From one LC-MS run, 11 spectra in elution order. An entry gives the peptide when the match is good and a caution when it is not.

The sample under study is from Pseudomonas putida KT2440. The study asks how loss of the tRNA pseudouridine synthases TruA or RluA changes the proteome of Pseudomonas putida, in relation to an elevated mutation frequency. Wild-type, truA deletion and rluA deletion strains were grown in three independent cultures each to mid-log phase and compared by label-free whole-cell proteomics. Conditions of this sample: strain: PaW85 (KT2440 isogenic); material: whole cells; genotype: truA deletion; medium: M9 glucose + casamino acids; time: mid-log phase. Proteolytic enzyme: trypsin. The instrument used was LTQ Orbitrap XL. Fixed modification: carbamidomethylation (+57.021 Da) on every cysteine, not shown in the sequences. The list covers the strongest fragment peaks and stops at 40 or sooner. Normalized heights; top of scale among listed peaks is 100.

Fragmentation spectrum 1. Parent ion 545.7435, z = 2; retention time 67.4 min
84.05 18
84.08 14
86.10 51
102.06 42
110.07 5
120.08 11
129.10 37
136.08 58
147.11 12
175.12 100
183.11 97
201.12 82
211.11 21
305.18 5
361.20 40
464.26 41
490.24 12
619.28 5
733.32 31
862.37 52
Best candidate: EVENEEWR, probability 99%
Matched peaks:
ion	m/z
Imm-E-H2O	84.05
a1	102.06
y1	175.12
a2	201.12
b2-H2O	211.11
y2	361.20
y3	490.24
y4	619.28
y5	733.32
y6	862.37

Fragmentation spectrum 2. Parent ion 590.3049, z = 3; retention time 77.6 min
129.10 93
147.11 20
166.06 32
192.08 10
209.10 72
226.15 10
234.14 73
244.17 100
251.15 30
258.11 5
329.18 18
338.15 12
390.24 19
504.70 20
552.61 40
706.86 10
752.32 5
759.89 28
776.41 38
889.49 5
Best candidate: IHGEDAEKISDIQVSK, probability 90%
Matched peaks:
ion	m/z
y1-H2O	129.10
y1	147.11
y2	234.14
b2	251.15
int AEK	329.18
y15+++	552.61
b7	752.32
y14++	759.89
y7	776.41
y8	889.49

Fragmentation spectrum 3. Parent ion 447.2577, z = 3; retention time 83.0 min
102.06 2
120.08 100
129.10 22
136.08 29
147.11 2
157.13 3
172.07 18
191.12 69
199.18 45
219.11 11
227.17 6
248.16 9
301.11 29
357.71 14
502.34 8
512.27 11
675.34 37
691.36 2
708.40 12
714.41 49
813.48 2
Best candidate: IINGEVPDGLKGK, probability 90%
Matched peaks:
ion	m/z
Imm-E	102.06
y1-H2O	129.10
y1	147.11
a2	199.18
b2	227.17
int NGE	301.11
y7++	357.71
y5	502.34
y7	714.41
y8	813.48

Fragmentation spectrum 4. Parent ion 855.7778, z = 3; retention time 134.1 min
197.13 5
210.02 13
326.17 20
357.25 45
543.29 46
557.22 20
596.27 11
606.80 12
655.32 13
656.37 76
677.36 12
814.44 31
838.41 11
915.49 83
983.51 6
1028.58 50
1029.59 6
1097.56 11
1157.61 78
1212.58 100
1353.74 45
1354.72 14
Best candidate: IRTGDLPTENDPVELTNQNTPLK, probability 99%
Matched peaks:
ion	m/z
int PV	197.13
int DLP	326.17
y3	357.25
b5	543.29
int PTEND	557.22
b11++	606.80
b12++	655.32
b6	656.37
y12++	677.36
y7	814.44
y8	915.49
b9	983.51
y9	1028.58
b10	1097.56
y10	1157.61
b11	1212.58
y12	1353.74

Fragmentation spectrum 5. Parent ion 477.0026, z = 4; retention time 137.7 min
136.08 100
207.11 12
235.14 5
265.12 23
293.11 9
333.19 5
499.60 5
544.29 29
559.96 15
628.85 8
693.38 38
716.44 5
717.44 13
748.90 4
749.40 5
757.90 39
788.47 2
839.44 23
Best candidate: AGVYEELDRSKLPNWK, probability 90%
Matched peaks:
ion	m/z
Imm-Y	136.08
int YE-CO	265.12
int YE	293.11
y2	333.19
y4	544.29
y13+++	559.96
y10++	628.85
y11++	693.38
y12-H2O++	748.90
y12-H2O++ isotope	749.40
y12++	757.90
y13++	839.44

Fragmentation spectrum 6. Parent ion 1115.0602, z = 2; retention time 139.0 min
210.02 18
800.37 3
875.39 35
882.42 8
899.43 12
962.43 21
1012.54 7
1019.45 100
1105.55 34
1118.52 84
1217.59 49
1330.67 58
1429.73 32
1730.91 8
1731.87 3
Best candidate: QLAGESDVVLVVGSPNSSNSNR, probability 90%
Matched peaks:
ion	m/z
b8	800.37
y8	875.39
b9-NH3	882.42
b9	899.43
y9	962.43
b10	1012.54
y10	1019.45
y11	1118.52
y12	1217.59
y13	1330.67
y14	1429.73

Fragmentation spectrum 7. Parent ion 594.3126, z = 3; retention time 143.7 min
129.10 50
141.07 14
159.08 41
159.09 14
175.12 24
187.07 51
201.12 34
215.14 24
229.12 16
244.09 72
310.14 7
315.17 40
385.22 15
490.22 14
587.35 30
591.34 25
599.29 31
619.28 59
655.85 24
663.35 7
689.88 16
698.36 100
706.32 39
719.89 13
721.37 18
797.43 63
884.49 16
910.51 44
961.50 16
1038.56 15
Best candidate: GEGVLADTGALVVETGHR, probability 99%
Matched peaks:
ion	m/z
a2	159.08
y1	175.12
b2	187.07
int VE-CO	201.12
int VE	229.12
b3	244.09
y5	599.29
y13++	663.35
y6	698.36
y14++	719.89
y7	797.43
y8	910.51
y10	1038.56

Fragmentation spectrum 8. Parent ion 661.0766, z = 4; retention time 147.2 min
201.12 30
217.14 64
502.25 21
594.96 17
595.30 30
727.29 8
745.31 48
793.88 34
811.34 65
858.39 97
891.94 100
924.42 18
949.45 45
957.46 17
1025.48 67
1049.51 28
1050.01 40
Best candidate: LMDALSLDPVEEASEDKAPKPEEK, probability 60%; else anything else, probability 40%
Matched peaks:
ion	m/z
int LS	201.12
a2	217.14
y4	502.25
y16+++	594.96
y16+++ isotope	595.30
y14++	793.88
y16++	891.94
y17++	949.45
y19++	1049.51
y19++ isotope	1050.01

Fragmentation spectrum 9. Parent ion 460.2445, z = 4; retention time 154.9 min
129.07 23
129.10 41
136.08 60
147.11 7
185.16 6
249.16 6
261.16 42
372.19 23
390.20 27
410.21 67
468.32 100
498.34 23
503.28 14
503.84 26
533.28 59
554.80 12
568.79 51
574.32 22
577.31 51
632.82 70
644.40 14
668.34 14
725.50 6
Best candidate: YRDRIDVFAQALEGGK, probability 50%; else YRDRLDVFAQALEGGK, probability 50%
Matched peaks, assuming the first:
ion	m/z
y1-H2O	129.10
Imm-Y	136.08
y1	147.11
y3	261.16
y4-H2O	372.19
y4	390.20
b6++	410.21
y5	503.28
b8++	533.28
b9++	568.79
y6	574.32
b10++	632.82
b11++	668.34

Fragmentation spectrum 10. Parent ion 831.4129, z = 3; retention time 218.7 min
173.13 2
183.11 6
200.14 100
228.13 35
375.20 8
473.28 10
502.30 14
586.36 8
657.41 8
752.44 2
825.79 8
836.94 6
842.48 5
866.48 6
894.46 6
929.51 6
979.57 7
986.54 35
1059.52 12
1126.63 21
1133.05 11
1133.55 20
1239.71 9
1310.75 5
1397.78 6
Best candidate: NIFSNEDGSMSALFLNHIGGLQK, probability 99%
Matched peaks:
ion	m/z
a2	200.14
b2	228.13
b3	375.20
y5	502.30
y7	752.44
y16++	836.94
y8	866.48
y17++	894.46
y9	979.57
y20++	1059.52
y10	1126.63
y21++	1133.05
y21++ isotope	1133.55
y11	1239.71
y12	1310.75
y13	1397.78

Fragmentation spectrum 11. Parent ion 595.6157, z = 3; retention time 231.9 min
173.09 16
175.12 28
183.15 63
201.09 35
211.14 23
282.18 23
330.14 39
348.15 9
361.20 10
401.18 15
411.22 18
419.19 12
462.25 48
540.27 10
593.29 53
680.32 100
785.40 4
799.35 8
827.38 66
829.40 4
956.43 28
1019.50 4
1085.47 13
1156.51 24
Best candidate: EAFAPIAEEFSMTWR, probability 99%
Matched peaks:
ion	m/z
a2	173.09
y1	175.12
int PI-CO	183.15
b2	201.09
int PI	211.14
int API	282.18
b3-H2O	330.14
b3	348.15
y2	361.20
b4-H2O	401.18
int PIAE	411.22
b4	419.19
y3	462.25
int PIAEE	540.27
y4	593.29
y5	680.32
y6	827.38
b8	829.40
y7	956.43
y8	1085.47
y9	1156.51